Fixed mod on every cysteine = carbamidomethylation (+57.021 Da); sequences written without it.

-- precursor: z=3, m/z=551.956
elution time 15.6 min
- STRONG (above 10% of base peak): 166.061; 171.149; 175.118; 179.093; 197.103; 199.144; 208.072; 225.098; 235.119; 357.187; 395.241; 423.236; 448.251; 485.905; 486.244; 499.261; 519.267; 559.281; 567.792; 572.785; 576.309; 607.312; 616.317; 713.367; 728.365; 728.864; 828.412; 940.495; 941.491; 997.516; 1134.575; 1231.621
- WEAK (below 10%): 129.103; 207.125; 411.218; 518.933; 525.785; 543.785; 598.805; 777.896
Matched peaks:
  175.118 y1
  448.251 y4
  576.309 y5
  713.367 y6
  357.187 y6(2+)
  940.495 y9
  997.516 y10
  499.261 y10(2+)
  1134.575 y11
  567.792 y11(2+)
  1231.621 y12
  616.317 y12(2+)
  728.365 y14(2+)
  777.896 y15(2+)
  518.933 y15(3+)
  199.144 b2
  423.236 b4
  828.412 b9
  941.491 b10
  559.281 y5-17
  607.312 y12-18(2+)
  171.149 a2
  395.241 a4
  197.103 int SH-28
  207.125 int HP-28
  225.098 int SH
  235.119 int HP
  519.267 int PHGGGL
  728.864 y14(2+)+i
Peptide: VVSHPHGGGLHQSVSR 99%
Modifications: none | Elemental formula: C70H112N26O21 | Calculated mass: 1652.8495 Da | Cleavages seen: 11 of 15 | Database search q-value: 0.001 | Measured neutral mass: 1652.846 Da | Specificity: one end was not made by the enzyme

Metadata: Proteolysis: trypsin. The fragmentation method was HCD, and the measurements were made on Orbitrap Exploris 480.